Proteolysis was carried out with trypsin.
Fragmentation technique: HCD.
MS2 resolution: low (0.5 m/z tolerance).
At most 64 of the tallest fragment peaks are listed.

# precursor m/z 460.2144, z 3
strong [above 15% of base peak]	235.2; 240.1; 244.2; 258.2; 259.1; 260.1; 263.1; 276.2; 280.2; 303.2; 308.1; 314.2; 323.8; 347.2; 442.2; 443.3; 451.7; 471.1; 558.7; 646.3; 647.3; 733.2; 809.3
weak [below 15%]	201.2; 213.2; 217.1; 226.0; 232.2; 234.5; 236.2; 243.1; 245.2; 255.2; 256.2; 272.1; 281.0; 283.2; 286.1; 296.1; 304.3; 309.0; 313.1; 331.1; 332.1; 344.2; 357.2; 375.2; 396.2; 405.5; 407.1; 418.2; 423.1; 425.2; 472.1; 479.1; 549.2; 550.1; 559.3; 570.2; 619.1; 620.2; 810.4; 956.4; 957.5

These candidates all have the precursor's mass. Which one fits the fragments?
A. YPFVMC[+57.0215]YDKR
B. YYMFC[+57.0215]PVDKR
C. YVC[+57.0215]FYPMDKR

The answer is C, YVC[+57.0215]FYPMDKR. Matches among the b and y ions: 3 for A, 4 for B and 14 for C.

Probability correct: 0.99
Fragment assignments: 303.2 is y2+, 418.2 is y3+, 549.2 is y4+, 646.3 is y5+, 323.8 is y5++, 809.3 is y6+, 956.4 is y7+, 558.7 is y8++, 263.1 is b2+, 423.1 is b3+, 570.2 is b4+, 733.2 is b5+, 286.1 is y2-NH3+, 396.2 is y6-H2O++, 235.2 is a2+, 647.3 is y5+ 13C, 810.4 is y6+ 13C, 957.5 is y7+ 13C